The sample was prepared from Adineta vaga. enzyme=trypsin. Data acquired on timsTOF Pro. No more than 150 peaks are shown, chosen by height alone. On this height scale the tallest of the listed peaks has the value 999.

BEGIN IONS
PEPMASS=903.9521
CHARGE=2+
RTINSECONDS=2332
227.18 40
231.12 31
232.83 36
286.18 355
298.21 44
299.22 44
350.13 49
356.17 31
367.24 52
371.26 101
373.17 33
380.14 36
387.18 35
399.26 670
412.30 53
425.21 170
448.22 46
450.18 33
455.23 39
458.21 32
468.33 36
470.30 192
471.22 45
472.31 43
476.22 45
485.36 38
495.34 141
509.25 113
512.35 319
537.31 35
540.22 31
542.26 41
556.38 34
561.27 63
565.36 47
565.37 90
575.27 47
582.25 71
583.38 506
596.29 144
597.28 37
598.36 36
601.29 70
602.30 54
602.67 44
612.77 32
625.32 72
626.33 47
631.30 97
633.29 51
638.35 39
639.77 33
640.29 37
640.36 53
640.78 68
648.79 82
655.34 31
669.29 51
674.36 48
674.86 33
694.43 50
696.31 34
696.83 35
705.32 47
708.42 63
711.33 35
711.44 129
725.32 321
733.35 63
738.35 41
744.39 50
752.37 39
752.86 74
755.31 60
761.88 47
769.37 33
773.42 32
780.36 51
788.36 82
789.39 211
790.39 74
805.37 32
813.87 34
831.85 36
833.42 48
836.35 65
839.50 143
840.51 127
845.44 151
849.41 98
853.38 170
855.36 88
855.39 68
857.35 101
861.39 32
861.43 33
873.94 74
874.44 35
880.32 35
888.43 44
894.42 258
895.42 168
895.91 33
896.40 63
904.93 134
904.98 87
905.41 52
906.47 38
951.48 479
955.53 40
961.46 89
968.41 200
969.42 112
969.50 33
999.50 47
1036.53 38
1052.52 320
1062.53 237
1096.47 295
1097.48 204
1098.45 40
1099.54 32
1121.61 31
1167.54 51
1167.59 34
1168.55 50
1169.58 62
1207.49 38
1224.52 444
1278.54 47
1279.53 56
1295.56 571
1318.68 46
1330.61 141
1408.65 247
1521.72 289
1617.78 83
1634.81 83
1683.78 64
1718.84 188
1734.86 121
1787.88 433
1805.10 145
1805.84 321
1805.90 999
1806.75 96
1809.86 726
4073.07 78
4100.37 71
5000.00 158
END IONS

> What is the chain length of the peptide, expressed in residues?
Length: 16 residues.

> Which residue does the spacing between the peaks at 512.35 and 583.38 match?
The step is 71.03; alanine (A) has residue mass 71.04 and matches it.

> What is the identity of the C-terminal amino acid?
It is arginine (R).

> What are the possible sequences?
1. TAIIIAQQDQESGNYR (99%)

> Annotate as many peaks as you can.
* 286.18 = b3
* 298.21 = internal-AII
* 371.26 = a4
* 399.26 = b4
* 509.25 = y4
* 512.35 = b5
* 540.22 = y9-17^2
* 565.37 = b6-18
* 583.38 = b6
* 596.29 = y5
* 612.77 = y10^2
* 639.77 = y11-17^2
* 696.31 = y12-17^2
* 711.44 = b7
* 725.32 = y6
* 752.37 = y13-18^2
* 752.86 = y13-17^2
* 836.35 = y7-17
* 839.50 = b8
* 840.51 = b8 iso1
* 853.38 = y7
* 968.41 = y8
* 969.42 = y8 iso1
* 1096.47 = y9
* 1097.48 = y9 iso1
* 1207.49 = y10-17
* 1224.52 = y10
* 1278.54 = y11-17
* 1295.56 = y11
* 1408.65 = y12
* 1521.72 = y13
* 1617.78 = y14-17
* 1634.81 = y14

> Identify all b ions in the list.
b3, b4, b5, b6, b7 and b8.

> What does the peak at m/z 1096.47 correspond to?
m/z 1096.47 is identified as y9, representing the last 9 residues (QDQESGNYR), charge 1+.

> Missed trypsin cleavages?
None.

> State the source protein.
WD repeat-containing protein 19 (EDS130_LOCUS21385, A0A813YFR9, Adineta ricciae), residues 1136 to 1151 (other genes whose proteins hold it: 11).